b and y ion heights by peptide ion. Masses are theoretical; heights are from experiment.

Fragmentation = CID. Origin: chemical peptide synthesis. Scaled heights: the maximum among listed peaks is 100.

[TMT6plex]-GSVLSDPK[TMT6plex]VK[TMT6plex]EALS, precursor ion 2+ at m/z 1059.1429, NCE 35
(788.435 100.00) (b6)
(1329.851 89.01) (y8)
(1006.622 43.99) (b13²⁺)
(665.429 42.99) (y8²⁺)
(950.080 28.00) (b12²⁺)
(914.561 25.00) (b11²⁺)
(850.040 10.00) (b10²⁺)
(473.292 8.00) (b3)
(586.376 8.00) (b4)
(673.408 6.00) (b5)
(776.472 6.00) (y5)
(1531.910 5.00) (y10)
(1242.746 4.00) (b8)
(374.224 3.00) (b2)
(875.540 3.00) (y6)
(1341.814 3.00) (b9)
(1444.878 3.00) (y9)
(671.411 2.00) (b9²⁺)
(872.535 2.00) (y12²⁺)
(1644.994 2.00) (y11)
(766.458 1.00) (y10²⁺)
(823.000 1.00) (y11²⁺)
(916.051 1.00) (y13²⁺)

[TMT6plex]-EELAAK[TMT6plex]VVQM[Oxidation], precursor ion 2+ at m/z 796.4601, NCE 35
(713.937 100.00) (b9²⁺)
(600.374 33.33) (b7²⁺)
(649.908 29.64) (b8²⁺)
(550.839 22.22) (b6²⁺)
(601.339 14.82) (b3)
(488.255 11.11) (b2)
(672.377 7.41) (b4)
(743.414 7.41) (b5)
(1199.740 7.41) (b7)
(1298.808 7.41) (b8)
(359.213 3.70) (b1)
(849.507 3.70) (y5)
(920.544 3.70) (y6)
(991.581 3.70) (y7)
(1100.672 3.70) (b6)
(1104.665 3.70) (y8)

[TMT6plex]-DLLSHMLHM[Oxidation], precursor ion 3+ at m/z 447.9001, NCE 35
(345.197 100.00) (b1)
(588.823 74.17) (b8²⁺)
(520.294 64.50) (b7²⁺)
(398.232 61.28) (b5²⁺)
(416.196 58.06) (y3)
(342.651 35.47) (y5²⁺)
(658.397 35.47) (b4)
(166.053 29.03) (y1)
(547.237 29.03) (y4)
(571.365 25.81) (b3)
(386.167 22.58) (y6²⁺)
(458.281 22.58) (b2)
(463.752 19.36) (b6²⁺)
(1039.581 19.36) (b7)
(499.252 12.90) (y8²⁺)
(684.296 12.90) (y5)
(303.112 9.68) (y2)
(442.710 9.68) (y7²⁺)
(771.328 6.45) (y6)
(926.497 3.23) (b6)

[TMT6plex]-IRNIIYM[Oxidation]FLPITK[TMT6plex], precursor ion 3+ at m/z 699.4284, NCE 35
(687.460 100.00) (y4)
(648.870 99.02) (b8²⁺)
(575.336 31.01) (b7²⁺)
(477.323 21.00) (y2)
(344.234 12.00) (y4²⁺)
(1409.818 10.00) (b9)
(705.412 9.00) (b9²⁺)
(376.276 8.00) (y1)
(590.407 8.00) (y3)
(810.481 7.00) (b11²⁺)
(685.901 6.00) (y9²⁺)
(501.819 5.00) (b6²⁺)
(800.544 5.00) (y5)
(839.566 4.00) (b5)
(861.005 4.00) (b12²⁺)
(1296.734 4.00) (b8)
(343.254 3.00) (b1)
(947.613 3.00) (y6)
(400.776 2.00) (y5²⁺)
(420.287 2.00) (b5²⁺)
(753.939 2.00) (b10²⁺)
(1002.630 2.00) (b6)
(1149.665 2.00) (b7)
(547.828 1.00) (y7²⁺)
(613.398 1.00) (b3)
(726.482 1.00) (b4)

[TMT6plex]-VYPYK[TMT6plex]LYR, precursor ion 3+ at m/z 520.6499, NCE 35
(693.415 100.00) (b7²⁺)
(611.884 81.01) (b6²⁺)
(555.342 58.98) (b5²⁺)
(616.355 28.00) (y7²⁺)
(492.302 23.00) (b2)
(175.119 18.01) (y1)
(534.824 14.00) (y6²⁺)
(329.239 12.00) (b1)
(1068.640 4.00) (y6)
(338.182 3.00) (y2)
(451.266 3.00) (y3)
(486.297 2.00) (y5²⁺)
(589.355 2.00) (b3)
(752.418 2.00) (b4)
(404.766 1.00) (y4²⁺)
(1231.704 1.00) (y7)

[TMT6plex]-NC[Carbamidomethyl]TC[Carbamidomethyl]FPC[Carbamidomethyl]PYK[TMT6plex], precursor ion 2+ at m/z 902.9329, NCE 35
(893.475 100.00) (y5)
(636.392 68.02) (y3)
(765.322 40.82) (b4)
(376.276 38.77) (y1)
(1169.474 28.56) (b7)
(1040.544 23.80) (y6)
(912.391 21.77) (b5)
(731.330 21.09) (y9²⁺)
(1429.590 19.73) (b9)
(1301.622 16.32) (y8)
(796.422 14.97) (y4)
(605.291 13.61) (b3)
(344.213 12.24) (b1)
(1200.574 11.57) (y7)
(504.244 7.48) (b2)
(1461.653 7.48) (y9)
(447.241 6.81) (y5²⁺)
(539.339 4.08) (y2)
(1266.527 2.72) (b8)
(1009.443 1.36) (b6)

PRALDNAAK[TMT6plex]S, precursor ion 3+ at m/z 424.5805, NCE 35
(463.308 100.00) (y2)
(369.698 60.88) (b7²⁺)
(405.217 56.53) (b8²⁺)
(534.345 47.82) (y3)
(583.846 17.40) (b9²⁺)
(738.389 13.04) (b7)
(334.180 8.70) (b6²⁺)
(553.309 8.70) (b5)
(267.676 4.35) (y3²⁺)
(360.216 4.35) (y5²⁺)
(667.352 4.35) (b6)

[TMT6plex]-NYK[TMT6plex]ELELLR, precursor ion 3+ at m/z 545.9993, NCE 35
(618.355 100.00) (b6²⁺)
(674.897 73.00) (b7²⁺)
(731.440 71.00) (b8²⁺)
(497.292 31.01) (b4²⁺)
(401.287 30.00) (y3)
(646.892 16.00) (y8²⁺)
(175.119 15.00) (y1)
(643.414 15.00) (y5)
(553.834 11.00) (b5²⁺)
(432.771 10.00) (b3²⁺)
(344.213 4.00) (b1)
(530.330 4.00) (y4)
(772.456 3.00) (y6)
(288.203 2.00) (y2)
(507.276 2.00) (b2)

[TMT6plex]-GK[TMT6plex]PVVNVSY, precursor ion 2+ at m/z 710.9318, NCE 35
(527.345 100.00) (b6²⁺)
(576.879 64.01) (b7²⁺)
(620.395 42.99) (b8²⁺)
(470.323 18.01) (b5²⁺)
(420.789 10.00) (b4²⁺)
(644.450 9.00) (b2)
(939.639 7.00) (b5)
(840.571 4.00) (b4)
(1053.682 4.00) (b6)
(777.414 3.00) (y7)
(269.113 1.00) (y2)
(1152.750 1.00) (b7)

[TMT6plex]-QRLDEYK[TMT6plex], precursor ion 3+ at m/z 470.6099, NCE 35
(371.724 100.00) (b4²⁺)
(627.414 28.00) (b3)
(668.382 20.00) (y3)
(376.276 14.00) (y1)
(448.750 12.00) (y5²⁺)
(539.339 12.00) (y2)
(436.245 10.00) (b5²⁺)
(526.801 8.00) (y6²⁺)
(257.669 4.00) (b2²⁺)
(358.229 3.00) (b1)
(783.409 3.00) (y4)
(314.211 2.00) (b3²⁺)
(392.208 2.00) (y4²⁺)
(517.777 2.00) (b6²⁺)
(514.330 1.00) (b2)
(896.493 1.00) (y5)

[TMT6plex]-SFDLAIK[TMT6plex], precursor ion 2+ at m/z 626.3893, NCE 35
(579.298 100.00) (b3)
(673.481 83.01) (y4)
(376.276 29.00) (y1)
(763.419 26.00) (b5)
(489.360 20.00) (y2)
(560.397 20.00) (y3)
(876.503 18.99) (b6)
(692.382 15.00) (b4)
(788.508 11.00) (y5)
(935.576 11.00) (y6)
(317.202 9.00) (b1)
(464.271 6.00) (b2)

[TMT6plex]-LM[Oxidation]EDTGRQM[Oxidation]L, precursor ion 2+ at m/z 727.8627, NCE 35
(734.359 100.00) (b4)
(721.366 96.53) (y6)
(662.315 70.70) (b9²⁺)
(524.768 25.85) (b7²⁺)
(1048.529 18.97) (b7)
(343.254 17.24) (b1)
(836.393 17.24) (y7)
(588.798 15.52) (b8²⁺)
(619.332 13.79) (b3)
(620.318 13.79) (y5)
(556.739 10.35) (y9²⁺)
(1112.471 10.35) (y9)
(835.407 8.62) (b5)
(490.290 6.90) (b2)
(965.436 6.90) (y8)
(563.297 5.17) (y4)
(892.428 5.17) (b6)
(407.196 3.45) (y3)
(483.221 3.45) (y8²⁺)
(279.137 1.72) (y2)